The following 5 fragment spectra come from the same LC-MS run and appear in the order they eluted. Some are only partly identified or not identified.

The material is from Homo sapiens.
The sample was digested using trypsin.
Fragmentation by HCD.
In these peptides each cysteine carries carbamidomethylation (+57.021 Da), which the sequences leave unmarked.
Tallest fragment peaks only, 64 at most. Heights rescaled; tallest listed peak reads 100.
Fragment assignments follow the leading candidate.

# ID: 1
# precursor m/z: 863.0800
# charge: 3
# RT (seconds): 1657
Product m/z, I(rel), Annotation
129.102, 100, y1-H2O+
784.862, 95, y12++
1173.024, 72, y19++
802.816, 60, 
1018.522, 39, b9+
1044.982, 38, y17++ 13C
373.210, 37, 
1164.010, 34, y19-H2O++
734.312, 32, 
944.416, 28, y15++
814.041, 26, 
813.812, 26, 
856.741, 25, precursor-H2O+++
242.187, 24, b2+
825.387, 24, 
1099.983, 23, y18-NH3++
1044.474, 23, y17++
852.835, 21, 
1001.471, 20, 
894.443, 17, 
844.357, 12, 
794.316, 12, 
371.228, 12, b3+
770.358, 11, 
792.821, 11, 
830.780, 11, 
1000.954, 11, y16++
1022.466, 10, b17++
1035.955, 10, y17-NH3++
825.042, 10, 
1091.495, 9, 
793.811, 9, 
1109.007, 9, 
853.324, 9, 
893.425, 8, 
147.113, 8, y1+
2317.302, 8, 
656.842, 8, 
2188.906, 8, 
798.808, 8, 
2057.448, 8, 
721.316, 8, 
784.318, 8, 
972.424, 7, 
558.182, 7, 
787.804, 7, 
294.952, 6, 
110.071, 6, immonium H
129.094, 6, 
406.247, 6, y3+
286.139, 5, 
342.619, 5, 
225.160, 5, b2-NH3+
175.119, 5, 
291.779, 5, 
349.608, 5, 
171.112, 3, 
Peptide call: LKEQSIFGDHRDEEEETHMKK at M+1
Confidence in the match: 90%
Alternatives: none close
Elemental formula: C109H172N32O39S | Taxon: Homo sapiens

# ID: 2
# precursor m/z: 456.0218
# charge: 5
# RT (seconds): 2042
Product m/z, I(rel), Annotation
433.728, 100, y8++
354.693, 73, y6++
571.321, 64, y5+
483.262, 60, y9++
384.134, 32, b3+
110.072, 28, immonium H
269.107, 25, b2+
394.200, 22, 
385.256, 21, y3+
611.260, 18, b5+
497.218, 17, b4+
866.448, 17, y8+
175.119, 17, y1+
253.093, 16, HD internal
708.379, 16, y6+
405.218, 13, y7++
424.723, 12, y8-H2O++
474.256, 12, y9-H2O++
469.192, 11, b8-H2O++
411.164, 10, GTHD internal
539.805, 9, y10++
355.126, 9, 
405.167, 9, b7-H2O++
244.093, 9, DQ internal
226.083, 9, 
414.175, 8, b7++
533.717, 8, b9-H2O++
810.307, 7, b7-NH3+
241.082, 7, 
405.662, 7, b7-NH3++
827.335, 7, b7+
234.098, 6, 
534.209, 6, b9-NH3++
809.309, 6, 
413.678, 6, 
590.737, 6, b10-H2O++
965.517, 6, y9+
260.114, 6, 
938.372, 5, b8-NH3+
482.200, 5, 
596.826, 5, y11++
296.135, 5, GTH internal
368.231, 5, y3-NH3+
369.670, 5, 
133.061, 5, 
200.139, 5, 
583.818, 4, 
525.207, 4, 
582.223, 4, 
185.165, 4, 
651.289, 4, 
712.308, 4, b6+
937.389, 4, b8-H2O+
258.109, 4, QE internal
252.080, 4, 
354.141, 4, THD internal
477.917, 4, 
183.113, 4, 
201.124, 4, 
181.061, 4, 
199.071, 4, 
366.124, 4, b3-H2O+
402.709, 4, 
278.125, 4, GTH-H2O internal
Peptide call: MHDLNTDQENLVGTHDAPIR
Confidence in the match: 99%
Alternatives: none close
Elemental formula: C94H150N30O34S | Precursor mass error: +3.3 ppm | Taxon: Homo sapiens

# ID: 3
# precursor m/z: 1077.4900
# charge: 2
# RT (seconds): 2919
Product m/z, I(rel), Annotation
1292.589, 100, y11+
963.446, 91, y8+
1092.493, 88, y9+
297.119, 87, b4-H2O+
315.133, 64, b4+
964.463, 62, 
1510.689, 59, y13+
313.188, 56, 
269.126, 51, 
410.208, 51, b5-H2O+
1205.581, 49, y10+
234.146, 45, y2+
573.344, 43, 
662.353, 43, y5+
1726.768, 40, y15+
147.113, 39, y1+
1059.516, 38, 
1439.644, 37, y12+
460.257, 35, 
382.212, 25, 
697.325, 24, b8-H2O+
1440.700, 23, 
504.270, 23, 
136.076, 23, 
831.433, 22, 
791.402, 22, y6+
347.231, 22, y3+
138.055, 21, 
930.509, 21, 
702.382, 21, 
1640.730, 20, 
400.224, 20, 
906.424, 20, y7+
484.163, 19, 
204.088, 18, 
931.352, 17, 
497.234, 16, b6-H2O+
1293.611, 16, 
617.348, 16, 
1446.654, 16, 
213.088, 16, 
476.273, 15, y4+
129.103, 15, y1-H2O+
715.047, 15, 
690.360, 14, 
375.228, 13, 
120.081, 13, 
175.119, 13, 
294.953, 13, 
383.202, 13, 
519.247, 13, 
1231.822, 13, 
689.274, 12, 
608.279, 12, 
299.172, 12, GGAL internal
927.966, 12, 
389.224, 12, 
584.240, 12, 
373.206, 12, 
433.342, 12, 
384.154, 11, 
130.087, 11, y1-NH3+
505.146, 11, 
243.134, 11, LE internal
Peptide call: EGGALSEAM[+15.9949]SLEGDEWELSK
Confidence in the match: 90%
Alternatives: none close
Elemental formula: C90H140N22O37S | Precursor mass error: +8.5 ppm | Taxon: Homo sapiens

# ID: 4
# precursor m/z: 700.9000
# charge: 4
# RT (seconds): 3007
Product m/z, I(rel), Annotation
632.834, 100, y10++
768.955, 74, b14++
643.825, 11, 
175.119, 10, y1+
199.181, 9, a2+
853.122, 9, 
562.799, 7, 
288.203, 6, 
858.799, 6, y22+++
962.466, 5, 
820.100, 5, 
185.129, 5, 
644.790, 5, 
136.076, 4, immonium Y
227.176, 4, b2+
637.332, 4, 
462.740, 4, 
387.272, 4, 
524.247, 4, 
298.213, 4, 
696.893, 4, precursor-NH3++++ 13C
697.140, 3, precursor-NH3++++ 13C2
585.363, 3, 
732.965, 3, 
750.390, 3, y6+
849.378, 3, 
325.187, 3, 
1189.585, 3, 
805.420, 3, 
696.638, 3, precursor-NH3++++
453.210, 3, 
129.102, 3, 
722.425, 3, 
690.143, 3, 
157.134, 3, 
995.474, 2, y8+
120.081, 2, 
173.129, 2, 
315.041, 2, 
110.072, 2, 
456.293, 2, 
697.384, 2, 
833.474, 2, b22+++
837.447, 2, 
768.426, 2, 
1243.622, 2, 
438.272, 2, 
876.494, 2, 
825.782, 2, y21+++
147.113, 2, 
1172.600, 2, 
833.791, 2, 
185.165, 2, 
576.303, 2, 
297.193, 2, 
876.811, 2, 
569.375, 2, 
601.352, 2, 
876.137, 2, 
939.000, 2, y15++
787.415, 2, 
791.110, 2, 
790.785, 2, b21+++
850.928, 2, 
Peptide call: LIVGTAGRRVLVWDLRNMGYVQQR
Confidence in the match: 90%
Alternatives: none close
Elemental formula: C124H206N40O32S | Precursor mass error: +9.5 ppm | Taxon: Homo sapiens

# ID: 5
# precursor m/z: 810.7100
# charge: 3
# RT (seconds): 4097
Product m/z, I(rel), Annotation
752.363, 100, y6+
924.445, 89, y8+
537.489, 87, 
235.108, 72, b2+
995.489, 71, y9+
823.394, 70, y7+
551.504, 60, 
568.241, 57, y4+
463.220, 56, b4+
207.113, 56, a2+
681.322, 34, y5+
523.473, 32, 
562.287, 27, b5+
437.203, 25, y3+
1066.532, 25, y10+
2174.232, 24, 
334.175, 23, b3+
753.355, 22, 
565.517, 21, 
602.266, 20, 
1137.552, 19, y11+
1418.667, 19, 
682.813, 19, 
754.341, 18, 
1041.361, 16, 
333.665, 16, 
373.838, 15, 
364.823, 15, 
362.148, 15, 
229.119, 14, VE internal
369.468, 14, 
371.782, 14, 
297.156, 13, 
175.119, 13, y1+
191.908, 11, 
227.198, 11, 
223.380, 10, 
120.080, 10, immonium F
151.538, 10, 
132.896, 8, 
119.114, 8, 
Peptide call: SFVEVNEEGTEAAAATAAIMMMR at M+1
Confidence in the match: 80%
Alternatives: SFVEVN[+0.9840]EEGTEAAAATAAIMMMR (confidence 10%)
Taxon: Homo sapiens